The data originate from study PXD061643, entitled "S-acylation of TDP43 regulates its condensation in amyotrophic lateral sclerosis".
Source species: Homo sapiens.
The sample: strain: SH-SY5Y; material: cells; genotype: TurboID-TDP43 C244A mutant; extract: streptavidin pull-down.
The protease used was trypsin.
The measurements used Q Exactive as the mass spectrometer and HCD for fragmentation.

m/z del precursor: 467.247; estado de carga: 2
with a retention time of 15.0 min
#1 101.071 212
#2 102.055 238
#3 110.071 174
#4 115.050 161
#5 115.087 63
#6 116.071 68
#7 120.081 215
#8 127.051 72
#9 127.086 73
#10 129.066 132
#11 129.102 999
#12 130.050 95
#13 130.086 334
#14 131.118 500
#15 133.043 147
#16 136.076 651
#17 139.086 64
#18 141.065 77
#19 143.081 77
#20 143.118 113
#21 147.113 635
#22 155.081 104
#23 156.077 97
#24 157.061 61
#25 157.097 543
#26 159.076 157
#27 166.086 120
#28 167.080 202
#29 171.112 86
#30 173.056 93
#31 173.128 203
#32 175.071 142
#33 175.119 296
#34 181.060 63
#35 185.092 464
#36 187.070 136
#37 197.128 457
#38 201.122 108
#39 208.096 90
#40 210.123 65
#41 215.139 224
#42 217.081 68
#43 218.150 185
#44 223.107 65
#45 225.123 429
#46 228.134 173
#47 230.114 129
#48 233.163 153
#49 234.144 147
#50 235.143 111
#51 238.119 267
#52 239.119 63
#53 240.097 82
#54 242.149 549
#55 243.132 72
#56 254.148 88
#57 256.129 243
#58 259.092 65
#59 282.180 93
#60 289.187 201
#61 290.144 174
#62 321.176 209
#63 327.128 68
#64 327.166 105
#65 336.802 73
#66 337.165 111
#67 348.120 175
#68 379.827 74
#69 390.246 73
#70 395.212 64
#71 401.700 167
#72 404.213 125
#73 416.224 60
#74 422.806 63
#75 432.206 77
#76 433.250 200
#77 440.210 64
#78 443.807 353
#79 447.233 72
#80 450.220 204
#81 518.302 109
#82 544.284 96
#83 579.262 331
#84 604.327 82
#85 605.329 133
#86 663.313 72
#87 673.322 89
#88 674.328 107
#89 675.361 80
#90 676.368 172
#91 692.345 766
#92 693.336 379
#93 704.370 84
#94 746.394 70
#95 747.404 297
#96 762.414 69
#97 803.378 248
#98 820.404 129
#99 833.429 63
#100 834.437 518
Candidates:
1. LQIEESSK - 0.99
Mods: none; Molecular formula: C39H68N10O16; Intensity explained: 31%; Bonds covered: 7 of 7; Protein: General transcription factor IIF subunit 2 (GTF2F2, P13984); Position in protein: 130-137; Taxon: Homo sapiens; Neutral mass: 932.479 Da
Labelled peaks:
  147.113 y1
  234.144 y2
  321.176 y3
  450.220 y4
  579.262 y5
  692.345 y6
  820.404 y7
  242.149 b2
  129.102 y1-H2O
  130.086 y1-NH3
  432.206 y4-H2O
  674.328 y6-H2O
  803.378 y7-NH3
  401.700 y7-H2O^2+
  225.123 b2-NH3
  101.071 Q immonium
  102.055 E immonium